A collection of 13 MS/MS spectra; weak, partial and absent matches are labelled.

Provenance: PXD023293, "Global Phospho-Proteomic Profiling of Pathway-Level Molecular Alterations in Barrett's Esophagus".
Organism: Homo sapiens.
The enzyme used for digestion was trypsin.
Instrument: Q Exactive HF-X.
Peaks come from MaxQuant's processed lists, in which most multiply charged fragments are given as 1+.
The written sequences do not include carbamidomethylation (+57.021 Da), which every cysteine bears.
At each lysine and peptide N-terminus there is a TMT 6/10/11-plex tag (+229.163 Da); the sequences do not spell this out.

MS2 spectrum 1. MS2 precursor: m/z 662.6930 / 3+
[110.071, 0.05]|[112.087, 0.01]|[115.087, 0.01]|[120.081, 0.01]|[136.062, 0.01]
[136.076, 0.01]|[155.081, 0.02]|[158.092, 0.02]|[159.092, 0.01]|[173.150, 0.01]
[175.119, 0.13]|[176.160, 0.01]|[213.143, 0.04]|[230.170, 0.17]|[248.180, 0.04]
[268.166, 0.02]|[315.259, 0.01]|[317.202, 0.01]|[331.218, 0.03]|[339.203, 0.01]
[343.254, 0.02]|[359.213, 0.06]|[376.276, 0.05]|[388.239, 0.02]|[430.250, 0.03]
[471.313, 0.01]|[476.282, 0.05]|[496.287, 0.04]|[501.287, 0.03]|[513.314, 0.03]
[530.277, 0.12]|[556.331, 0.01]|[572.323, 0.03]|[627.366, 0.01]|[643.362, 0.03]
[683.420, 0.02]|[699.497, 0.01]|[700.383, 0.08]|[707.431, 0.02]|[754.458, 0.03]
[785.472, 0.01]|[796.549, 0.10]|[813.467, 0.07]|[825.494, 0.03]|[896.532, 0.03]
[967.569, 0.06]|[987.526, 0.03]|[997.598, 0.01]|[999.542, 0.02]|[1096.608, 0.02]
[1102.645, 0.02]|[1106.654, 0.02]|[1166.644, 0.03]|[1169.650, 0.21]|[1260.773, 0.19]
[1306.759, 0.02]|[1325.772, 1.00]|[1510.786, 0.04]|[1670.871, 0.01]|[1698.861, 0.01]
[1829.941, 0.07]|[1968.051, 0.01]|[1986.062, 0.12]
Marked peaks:
230.170 → tag ion
175.119 → y1
1986.062 → precursor
476.282 → y4
1510.786 → b12
987.526 → y8
388.239 → b2
999.542 → b8
158.092 → y1-NH3
1670.871 → a14
317.202 → b1
627.366 → b5
112.087 → Imm-R-NH3
556.331 → b4
1698.861 → b14
159.092 → Imm-W
Plausible peptides: {"SAPAASERPLWDTSLR": "90%"}

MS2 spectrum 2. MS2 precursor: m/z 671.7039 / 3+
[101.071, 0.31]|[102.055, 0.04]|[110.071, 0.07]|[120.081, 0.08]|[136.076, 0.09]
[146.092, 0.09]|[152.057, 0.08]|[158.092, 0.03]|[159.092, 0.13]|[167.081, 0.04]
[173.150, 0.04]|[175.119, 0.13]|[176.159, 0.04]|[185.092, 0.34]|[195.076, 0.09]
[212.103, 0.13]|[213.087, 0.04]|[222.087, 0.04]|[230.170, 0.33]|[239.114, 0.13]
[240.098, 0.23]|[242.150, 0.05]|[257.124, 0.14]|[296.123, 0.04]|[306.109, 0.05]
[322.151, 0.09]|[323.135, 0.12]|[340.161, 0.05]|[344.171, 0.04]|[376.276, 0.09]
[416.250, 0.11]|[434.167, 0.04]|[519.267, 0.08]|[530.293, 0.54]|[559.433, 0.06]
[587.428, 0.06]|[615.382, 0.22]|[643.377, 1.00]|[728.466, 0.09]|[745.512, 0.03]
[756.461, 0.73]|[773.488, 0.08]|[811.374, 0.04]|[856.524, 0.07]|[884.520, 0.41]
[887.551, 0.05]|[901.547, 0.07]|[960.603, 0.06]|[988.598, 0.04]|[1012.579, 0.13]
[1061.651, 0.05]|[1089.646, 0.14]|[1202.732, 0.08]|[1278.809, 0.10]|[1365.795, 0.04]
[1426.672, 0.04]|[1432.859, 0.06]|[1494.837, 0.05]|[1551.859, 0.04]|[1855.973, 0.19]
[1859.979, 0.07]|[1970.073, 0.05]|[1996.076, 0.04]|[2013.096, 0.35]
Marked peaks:
2013.096 → precursor
230.170 → tag ion
1089.646 → b5
175.119 → y1
159.092 → Imm-W
136.076 → Imm-Y
1202.732 → b6
519.267 → y4
559.433 → a1
960.603 → a4
587.428 → b1
887.551 → b3
1061.651 → a5
1494.837 → b8
988.598 → b4
102.055 → Imm-E
811.374 → y6
344.171 → y2-NH3
1551.859 → b9
1365.795 → b7
1426.672 → y11
158.092 → y1-NH3
745.512 → a2
Plausible peptides: {"KWNTTLYEGTWR": "90%"}

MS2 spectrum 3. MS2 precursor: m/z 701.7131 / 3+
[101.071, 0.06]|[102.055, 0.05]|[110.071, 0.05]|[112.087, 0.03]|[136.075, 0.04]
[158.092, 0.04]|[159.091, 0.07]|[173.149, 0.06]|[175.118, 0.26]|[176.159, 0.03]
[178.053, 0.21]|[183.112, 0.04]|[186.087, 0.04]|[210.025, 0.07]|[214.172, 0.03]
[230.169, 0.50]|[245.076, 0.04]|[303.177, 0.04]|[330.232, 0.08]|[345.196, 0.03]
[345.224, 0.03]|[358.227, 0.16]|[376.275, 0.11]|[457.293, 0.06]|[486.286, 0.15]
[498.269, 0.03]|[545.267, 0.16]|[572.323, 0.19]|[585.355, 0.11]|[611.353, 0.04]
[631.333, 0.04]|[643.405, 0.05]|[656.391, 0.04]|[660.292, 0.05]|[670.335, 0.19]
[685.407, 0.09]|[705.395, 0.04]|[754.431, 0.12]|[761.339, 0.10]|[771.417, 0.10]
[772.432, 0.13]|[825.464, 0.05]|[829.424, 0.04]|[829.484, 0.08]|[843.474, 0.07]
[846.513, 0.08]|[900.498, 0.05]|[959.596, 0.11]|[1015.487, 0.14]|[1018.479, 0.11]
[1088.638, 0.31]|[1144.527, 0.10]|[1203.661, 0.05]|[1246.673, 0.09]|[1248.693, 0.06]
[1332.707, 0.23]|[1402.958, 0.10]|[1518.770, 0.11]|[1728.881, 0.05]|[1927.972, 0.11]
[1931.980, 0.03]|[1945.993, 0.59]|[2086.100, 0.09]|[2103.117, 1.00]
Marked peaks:
2103.117 → precursor
230.169 → tag ion
1088.638 → y6
175.118 → y1
1332.707 → y8
358.227 → b1
486.286 → b2
1015.487 → b7
959.596 → y5
585.355 → b3
1518.770 → y10
1144.527 → b8
771.417 → b5
330.232 → a1
829.484 → y4-NH3
846.513 → y4
159.091 → Imm-W
101.071 → Imm-Q
1203.661 → y7
102.055 → Imm-E
643.405 → y3-NH3
1728.881 → y12-NH3
656.391 → b4
303.177 → y2
158.092 → y1-NH3
112.087 → Imm-R-NH3
Plausible peptides: {"QQVADEDEIWKQR": "99%"}

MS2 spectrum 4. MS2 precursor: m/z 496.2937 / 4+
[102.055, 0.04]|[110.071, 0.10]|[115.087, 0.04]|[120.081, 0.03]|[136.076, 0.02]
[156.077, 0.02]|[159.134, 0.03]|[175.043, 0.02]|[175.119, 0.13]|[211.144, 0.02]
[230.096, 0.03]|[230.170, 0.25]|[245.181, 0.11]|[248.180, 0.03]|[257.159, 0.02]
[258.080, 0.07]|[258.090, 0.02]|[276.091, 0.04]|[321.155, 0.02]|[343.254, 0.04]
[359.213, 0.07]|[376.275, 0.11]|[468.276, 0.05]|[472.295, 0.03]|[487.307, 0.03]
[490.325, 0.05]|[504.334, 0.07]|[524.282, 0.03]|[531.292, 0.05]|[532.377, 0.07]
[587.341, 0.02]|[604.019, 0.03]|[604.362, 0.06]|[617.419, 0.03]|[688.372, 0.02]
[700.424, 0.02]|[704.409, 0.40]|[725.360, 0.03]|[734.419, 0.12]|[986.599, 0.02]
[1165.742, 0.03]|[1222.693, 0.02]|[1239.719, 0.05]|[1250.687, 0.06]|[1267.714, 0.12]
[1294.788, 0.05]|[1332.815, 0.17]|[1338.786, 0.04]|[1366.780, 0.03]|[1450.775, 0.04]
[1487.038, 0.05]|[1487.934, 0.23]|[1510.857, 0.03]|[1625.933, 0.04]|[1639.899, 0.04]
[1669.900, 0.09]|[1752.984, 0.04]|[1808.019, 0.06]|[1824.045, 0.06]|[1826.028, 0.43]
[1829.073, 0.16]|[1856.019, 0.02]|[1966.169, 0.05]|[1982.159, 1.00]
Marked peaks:
1982.159 → precursor
230.170 → tag ion
175.119 → y1
532.377 → y2
1808.019 → b9
1294.788 → y6
1639.899 → y9
1450.775 → b8
343.254 → b1
102.055 → Imm-E
120.081 → Imm-F
1510.857 → y8
1165.742 → y5
472.295 → b2
688.372 → b4
Plausible peptides: {"IESEEFKEKR": "90%"}

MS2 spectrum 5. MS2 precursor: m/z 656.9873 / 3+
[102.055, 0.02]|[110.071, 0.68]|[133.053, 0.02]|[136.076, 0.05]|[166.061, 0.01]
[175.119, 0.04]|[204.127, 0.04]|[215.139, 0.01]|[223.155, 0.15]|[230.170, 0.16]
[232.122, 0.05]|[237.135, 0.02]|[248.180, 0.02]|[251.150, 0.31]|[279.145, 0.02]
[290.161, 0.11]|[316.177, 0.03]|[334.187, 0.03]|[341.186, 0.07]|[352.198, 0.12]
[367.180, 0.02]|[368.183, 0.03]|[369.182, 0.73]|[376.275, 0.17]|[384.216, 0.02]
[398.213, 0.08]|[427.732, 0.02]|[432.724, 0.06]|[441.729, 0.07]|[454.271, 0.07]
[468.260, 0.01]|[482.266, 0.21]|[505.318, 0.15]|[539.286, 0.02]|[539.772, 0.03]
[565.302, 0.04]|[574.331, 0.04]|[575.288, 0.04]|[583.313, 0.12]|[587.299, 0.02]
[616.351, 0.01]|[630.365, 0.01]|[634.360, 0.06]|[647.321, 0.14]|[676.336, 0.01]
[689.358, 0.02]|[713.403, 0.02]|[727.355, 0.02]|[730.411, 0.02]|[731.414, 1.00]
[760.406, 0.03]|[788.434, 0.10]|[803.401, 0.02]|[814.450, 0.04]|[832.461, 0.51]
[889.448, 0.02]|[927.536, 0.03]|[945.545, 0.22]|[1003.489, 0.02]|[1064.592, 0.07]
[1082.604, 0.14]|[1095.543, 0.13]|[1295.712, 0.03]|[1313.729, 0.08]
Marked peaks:
230.170 → tag ion
647.321 → b5
136.076 → Imm-Y
574.331 → y5
175.119 → y1
760.406 → b6
803.401 → y7
102.055 → Imm-E
889.448 → b7
689.358 → y6
1003.489 → b8
Plausible peptides: {"TGSGDIENYNDATQVR": "90%"}

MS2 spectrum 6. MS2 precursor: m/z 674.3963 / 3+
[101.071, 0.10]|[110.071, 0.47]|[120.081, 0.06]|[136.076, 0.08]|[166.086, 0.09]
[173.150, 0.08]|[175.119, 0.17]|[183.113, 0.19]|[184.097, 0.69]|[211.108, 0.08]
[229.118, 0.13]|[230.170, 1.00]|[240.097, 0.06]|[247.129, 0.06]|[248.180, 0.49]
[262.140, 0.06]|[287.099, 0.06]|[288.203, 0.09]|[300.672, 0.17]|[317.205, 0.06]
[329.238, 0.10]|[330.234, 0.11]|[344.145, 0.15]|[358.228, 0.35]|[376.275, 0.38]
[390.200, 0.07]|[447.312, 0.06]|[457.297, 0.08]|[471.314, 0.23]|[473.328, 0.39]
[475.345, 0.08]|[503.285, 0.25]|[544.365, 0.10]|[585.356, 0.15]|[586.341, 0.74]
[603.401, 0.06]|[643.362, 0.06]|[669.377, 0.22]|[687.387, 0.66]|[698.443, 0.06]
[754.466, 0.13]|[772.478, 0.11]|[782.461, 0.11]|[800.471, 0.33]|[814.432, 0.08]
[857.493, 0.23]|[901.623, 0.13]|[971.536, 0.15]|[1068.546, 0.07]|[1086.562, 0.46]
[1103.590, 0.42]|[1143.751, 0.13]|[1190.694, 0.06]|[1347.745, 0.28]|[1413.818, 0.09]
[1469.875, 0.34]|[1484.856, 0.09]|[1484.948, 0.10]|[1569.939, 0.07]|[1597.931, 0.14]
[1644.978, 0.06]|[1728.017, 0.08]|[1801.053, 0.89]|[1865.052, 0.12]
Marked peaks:
230.170 → tag ion
473.328 → y2
376.275 → y1
901.623 → y4
1143.751 → y6
1484.948 → y9
544.365 → y3
1484.856 → b9-CH4SO
1413.818 → b8-CH4SO
814.432 → b5-CH4SO
1644.978 → y10
Plausible peptides: {"M[Oxidation]CLVEIEKAPK": "90%"}

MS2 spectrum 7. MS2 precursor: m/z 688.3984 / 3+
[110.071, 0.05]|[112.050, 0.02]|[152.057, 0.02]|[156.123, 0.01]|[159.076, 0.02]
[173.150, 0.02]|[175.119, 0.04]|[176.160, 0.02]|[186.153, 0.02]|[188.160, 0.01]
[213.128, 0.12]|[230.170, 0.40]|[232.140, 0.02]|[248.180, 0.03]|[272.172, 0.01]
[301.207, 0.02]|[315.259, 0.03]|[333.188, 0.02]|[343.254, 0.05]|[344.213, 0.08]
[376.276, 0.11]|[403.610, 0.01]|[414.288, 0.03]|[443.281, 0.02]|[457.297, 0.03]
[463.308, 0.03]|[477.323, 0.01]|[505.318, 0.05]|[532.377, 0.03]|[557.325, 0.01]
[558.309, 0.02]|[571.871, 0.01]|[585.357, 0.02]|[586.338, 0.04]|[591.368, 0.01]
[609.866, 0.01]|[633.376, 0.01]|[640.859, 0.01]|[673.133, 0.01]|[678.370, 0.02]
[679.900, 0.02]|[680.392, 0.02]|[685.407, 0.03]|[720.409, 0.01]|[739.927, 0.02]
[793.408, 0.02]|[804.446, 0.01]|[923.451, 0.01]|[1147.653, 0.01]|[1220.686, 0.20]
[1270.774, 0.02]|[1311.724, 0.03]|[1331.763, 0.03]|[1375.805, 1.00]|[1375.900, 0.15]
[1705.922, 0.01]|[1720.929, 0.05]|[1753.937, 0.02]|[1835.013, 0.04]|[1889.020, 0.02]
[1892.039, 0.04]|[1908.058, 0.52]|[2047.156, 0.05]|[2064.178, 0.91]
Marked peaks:
230.170 → tag ion
376.276 → y1
1720.929 → y10
343.254 → b1
505.318 → y2
586.338 → b3
685.407 → b4
315.259 → a1
457.297 → b2
793.408 → y4
1270.774 → b7
633.376 → y3
Plausible peptides: {"INEVVKECQEK": "90%"}

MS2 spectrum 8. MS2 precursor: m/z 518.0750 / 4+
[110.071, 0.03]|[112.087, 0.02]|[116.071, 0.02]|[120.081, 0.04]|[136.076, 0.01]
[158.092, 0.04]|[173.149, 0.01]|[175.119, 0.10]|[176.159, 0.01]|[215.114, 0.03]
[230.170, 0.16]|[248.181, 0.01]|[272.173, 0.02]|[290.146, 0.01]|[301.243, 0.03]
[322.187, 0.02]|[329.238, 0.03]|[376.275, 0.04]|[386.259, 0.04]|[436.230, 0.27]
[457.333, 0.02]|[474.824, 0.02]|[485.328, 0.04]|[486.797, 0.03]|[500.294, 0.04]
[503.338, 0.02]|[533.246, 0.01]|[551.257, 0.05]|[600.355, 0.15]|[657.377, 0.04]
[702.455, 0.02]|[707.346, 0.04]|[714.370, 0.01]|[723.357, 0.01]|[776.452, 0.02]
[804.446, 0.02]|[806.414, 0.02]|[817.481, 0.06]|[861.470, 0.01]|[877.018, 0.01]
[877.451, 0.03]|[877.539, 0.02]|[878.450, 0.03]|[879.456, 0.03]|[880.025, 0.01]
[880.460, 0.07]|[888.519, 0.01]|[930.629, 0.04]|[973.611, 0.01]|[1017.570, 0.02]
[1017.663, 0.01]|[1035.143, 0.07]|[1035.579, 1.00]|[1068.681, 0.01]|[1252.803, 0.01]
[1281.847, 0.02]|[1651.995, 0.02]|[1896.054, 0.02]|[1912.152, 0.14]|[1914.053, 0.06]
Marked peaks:
230.170 → tag ion
1035.143 → precursor²⁺
817.481 → b3
376.275 → y1
702.455 → b2
1252.803 → y7
136.076 → Imm-Y
888.519 → b4
1068.681 → y5
Plausible peptides: {"KDDAITAYKK": "90%"}

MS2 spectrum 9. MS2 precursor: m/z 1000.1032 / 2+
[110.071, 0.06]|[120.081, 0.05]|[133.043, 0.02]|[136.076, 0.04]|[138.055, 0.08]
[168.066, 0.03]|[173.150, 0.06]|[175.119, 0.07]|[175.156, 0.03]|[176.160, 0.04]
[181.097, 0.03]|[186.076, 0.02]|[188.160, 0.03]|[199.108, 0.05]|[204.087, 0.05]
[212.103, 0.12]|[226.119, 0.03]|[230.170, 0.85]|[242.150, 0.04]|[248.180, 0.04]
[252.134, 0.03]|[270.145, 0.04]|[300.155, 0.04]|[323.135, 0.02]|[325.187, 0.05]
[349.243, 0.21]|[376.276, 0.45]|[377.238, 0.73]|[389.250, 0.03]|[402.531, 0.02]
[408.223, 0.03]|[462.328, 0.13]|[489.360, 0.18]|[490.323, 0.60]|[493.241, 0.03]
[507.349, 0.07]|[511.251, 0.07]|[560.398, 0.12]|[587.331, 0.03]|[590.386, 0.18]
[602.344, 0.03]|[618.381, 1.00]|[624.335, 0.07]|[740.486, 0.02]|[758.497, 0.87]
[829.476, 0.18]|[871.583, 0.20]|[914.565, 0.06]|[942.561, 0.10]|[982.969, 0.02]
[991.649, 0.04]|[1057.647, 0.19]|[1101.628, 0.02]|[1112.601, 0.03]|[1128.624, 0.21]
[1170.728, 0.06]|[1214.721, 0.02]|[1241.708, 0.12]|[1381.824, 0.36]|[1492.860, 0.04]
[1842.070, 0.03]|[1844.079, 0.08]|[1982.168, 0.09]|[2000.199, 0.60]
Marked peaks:
618.381 → b3
758.497 → y5
230.170 → tag ion
377.238 → b1
490.323 → b2
376.276 → y1
1381.824 → y11
349.243 → a1
1128.624 → b8
871.583 → y6
1057.647 → y8
489.360 → y2
829.476 → b5
590.386 → a3
462.328 → a2
1241.708 → b9
212.103 → int PN
560.398 → y3
942.561 → b6
511.251 → int PNIGE
624.335 → int PNIGEL
1170.728 → y9
914.565 → a6
199.108 → int PT
120.081 → Imm-F
325.187 → int PNI
300.155 → int IGE
242.150 → int IQ
270.145 → int PTA
252.134 → int PTA-H2O
226.119 → int QP
181.097 → int PT-H2O
740.486 → y5-H2O
Plausible peptides: {"FIQPNIGELPTALK": "99%"}

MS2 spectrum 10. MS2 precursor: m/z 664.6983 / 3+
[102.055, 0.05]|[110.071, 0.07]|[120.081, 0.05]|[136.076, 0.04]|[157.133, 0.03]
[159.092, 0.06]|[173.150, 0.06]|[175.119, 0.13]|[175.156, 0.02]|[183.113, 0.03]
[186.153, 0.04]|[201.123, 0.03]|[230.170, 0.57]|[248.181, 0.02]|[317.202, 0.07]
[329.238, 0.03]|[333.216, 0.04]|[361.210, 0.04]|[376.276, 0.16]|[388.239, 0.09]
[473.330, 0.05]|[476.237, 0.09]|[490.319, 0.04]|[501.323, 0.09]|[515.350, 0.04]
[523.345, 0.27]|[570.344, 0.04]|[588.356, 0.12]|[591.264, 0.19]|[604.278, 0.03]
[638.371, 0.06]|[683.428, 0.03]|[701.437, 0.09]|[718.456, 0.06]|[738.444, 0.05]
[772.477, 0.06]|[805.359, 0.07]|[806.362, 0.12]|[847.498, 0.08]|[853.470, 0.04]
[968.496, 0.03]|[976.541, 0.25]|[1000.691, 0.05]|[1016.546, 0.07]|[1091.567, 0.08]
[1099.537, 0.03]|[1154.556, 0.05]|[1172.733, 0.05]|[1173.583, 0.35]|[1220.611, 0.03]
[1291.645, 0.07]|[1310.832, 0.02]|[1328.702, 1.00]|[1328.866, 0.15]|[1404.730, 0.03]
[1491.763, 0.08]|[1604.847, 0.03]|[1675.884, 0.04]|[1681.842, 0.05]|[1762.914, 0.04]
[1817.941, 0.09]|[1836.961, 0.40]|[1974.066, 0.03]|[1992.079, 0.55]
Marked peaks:
230.170 → tag ion
1992.079 → precursor
976.541 → y5
175.119 → y1
588.356 → b4
388.239 → b2
701.437 → b5
501.323 → b3
847.498 → y4
1491.763 → y10
1091.567 → y6
1291.645 → y8
1016.546 → b8
317.202 → b1
718.456 → y3
772.477 → b6
159.092 → Imm-W
473.330 → a3
102.055 → Imm-E
570.344 → b4-H2O
1675.884 → y12
515.350 → y2-NH3
1604.847 → y11
1220.611 → y7
1404.730 → y9
683.428 → b5-H2O
Plausible peptides: {"SAISIAEDEEWKR": "50%", "SAISLAEDEEWKR": "50%"}
These differ only by I and L, which have the same mass.

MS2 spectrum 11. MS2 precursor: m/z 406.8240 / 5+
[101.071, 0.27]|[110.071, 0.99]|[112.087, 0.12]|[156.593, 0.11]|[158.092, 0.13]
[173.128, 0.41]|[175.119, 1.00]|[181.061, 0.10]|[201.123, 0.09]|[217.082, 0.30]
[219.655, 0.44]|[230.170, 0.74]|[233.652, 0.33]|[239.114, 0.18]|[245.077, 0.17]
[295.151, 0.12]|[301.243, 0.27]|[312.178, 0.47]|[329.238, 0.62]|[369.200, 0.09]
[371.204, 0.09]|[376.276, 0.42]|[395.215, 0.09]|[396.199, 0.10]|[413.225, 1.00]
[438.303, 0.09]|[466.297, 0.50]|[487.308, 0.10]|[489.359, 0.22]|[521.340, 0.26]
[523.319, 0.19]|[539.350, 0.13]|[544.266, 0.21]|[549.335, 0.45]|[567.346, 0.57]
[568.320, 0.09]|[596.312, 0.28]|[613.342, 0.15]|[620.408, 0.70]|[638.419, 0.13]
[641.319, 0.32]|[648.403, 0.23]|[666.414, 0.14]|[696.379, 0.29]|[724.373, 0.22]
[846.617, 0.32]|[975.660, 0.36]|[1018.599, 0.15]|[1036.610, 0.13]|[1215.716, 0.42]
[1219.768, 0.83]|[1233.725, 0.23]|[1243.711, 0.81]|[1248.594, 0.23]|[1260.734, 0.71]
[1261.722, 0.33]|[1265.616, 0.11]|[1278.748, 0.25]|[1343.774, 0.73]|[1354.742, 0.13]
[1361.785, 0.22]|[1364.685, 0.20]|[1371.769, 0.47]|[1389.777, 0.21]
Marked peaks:
413.225 → y3
175.119 → y1
110.071 → Imm-H
1243.711 → b9-H2O
230.170 → tag ion
329.238 → b1
567.346 → b3
466.297 → b2
1371.769 → b10-H2O
312.178 → y2
549.335 → b3-H2O
173.128 → int TV-CO
1261.722 → b9
233.652 → b2²⁺
641.319 → y5
301.243 → a1
101.071 → Imm-Q
1248.594 → y10-NH3
648.403 → b4-H2O
1233.725 → a9
1361.785 → a10
544.266 → y4
1389.777 → b10
1364.685 → y11
239.114 → int HT
1018.599 → b7-H2O
666.414 → b4
539.350 → a3
1036.610 → b7
158.092 → y1-NH3
638.419 → a4
295.151 → y2-NH3
112.087 → Imm-R-NH3
1265.616 → y10
156.593 → y2²⁺
396.199 → y3-NH3
371.204 → int VDR
438.303 → a2
395.215 → y3-H2O
201.123 → int TV
Plausible peptides: {"VHTVVDRPQQPMTHR": "99%"}

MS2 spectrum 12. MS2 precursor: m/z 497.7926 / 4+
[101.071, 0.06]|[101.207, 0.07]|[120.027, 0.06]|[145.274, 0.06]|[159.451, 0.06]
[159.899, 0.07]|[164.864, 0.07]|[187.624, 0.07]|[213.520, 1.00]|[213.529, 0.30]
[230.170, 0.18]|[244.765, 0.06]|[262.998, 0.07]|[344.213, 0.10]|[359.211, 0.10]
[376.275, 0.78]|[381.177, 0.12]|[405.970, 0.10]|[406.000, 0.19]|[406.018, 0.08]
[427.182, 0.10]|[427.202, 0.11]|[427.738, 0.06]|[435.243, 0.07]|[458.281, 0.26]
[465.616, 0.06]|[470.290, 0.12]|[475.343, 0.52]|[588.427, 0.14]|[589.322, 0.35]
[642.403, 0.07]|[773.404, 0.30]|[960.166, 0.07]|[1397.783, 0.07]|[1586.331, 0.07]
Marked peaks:
376.275 → y1
475.343 → y2
589.322 → b3
773.404 → b5
458.281 → b2
230.170 → tag ion
588.427 → y3
359.211 → b1
101.071 → Imm-Q
Plausible peptides: {"EVMPSIQSLDALVK": "99%"}

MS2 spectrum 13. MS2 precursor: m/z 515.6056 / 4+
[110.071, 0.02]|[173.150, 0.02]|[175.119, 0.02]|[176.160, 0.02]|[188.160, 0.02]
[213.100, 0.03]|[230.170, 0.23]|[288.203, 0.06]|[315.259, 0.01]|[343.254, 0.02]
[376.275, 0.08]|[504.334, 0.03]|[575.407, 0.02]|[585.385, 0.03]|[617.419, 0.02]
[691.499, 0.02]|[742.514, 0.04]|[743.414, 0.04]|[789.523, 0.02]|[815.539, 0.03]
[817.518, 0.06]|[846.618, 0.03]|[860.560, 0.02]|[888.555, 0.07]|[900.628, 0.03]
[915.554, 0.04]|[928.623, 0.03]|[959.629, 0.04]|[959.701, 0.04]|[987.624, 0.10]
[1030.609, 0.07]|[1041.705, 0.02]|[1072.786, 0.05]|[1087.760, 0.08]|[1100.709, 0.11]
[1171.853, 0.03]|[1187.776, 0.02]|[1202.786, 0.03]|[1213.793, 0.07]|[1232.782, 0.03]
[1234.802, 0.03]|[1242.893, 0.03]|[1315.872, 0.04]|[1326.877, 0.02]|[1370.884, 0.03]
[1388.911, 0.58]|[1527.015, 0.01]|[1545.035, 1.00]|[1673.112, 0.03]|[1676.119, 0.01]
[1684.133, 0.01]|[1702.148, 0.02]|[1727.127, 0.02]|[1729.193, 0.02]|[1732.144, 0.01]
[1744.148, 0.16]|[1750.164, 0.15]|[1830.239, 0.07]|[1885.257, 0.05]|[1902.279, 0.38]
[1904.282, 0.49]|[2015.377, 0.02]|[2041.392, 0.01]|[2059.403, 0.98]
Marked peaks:
2059.403 → precursor
230.170 → tag ion
1100.709 → b6
987.624 → b5
376.275 → y1
888.555 → b4
1213.793 → b7
817.518 → b3
1072.786 → y5
959.701 → y4
959.629 → a5
846.618 → y3
1242.893 → y7
1171.853 → y6
1729.193 → y9
860.560 → a4
1326.877 → b8
789.523 → a3
1684.133 → b9
Plausible peptides: {"TKEAVLLLKK": "90%"}